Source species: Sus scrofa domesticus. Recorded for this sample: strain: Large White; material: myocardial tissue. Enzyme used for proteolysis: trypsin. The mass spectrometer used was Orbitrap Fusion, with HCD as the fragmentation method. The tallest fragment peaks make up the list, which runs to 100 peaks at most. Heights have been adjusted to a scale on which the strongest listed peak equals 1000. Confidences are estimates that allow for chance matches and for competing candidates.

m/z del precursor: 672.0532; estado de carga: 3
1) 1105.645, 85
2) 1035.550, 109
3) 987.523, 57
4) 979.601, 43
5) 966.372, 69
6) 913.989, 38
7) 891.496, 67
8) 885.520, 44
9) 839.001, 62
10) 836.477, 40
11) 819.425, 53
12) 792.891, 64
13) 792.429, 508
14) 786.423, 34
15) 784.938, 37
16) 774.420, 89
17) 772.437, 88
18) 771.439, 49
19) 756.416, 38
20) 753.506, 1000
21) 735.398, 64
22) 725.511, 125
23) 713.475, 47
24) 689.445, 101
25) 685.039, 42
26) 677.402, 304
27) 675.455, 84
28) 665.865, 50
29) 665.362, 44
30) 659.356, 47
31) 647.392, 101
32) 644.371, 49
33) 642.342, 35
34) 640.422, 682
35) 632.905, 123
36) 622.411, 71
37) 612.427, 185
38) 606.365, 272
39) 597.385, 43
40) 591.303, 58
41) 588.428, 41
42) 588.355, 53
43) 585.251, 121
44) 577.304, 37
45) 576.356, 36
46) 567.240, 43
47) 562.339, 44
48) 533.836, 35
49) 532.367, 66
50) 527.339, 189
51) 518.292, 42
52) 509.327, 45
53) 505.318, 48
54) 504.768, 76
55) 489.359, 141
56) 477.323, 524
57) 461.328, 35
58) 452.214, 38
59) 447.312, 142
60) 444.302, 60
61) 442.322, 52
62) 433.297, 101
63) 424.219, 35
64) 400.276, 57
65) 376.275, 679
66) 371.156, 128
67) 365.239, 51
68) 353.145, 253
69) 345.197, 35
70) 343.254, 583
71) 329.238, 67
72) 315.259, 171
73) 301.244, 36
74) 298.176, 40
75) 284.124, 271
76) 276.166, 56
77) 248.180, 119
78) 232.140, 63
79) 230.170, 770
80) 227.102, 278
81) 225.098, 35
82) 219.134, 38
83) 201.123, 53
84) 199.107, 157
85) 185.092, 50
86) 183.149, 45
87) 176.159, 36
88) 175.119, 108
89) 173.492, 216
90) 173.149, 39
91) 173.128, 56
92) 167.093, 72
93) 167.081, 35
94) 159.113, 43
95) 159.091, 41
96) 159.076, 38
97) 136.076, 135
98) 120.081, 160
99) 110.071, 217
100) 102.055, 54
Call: [TMT6plex]-IPSLLPEGSVDAETK[TMT6plex]
Probability: 0.99
Next best: none
Modified residues: a TMT 6/10/11-plex tag on the N-terminus and a TMT 6/10/11-plex tag on K15 | Elemental formula: C84[13C]8H154N18[15N]2O29 | Calculated monoisotopic mass: 2013.1400 Da | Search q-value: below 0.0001
Annotated peaks:
- b5, 753.506
- whole tag, 230.170
- b4, 640.422
- y1, 376.275
- b1, 343.254
- y2, 477.323
- y5, 792.429
- y4, 677.402
- internal PE, 227.102
- y3, 606.365
- internal PEG, 284.124
- b3, 527.339
- a4, 612.427
- a1, 315.259
- internal PE-CO, 199.107
- internal PEGS, 371.156
- a5, 725.511
- internal PEGSVD, 585.251
- y8, 1035.550
- y5-H2O, 774.420
- b9-H2O, 1105.645
- b4-H2O, 622.411
- y6, 891.496
- y12-H2O^2, 735.398
- internal SL-CO, 173.128
- imm(E), 102.055
- y3-H2O, 588.355
- internal SL, 201.123
- internal PS, 185.092
- b3-H2O, 509.327
- b7, 979.601
- internal PSL, 298.176
- internal PS-H2O, 167.081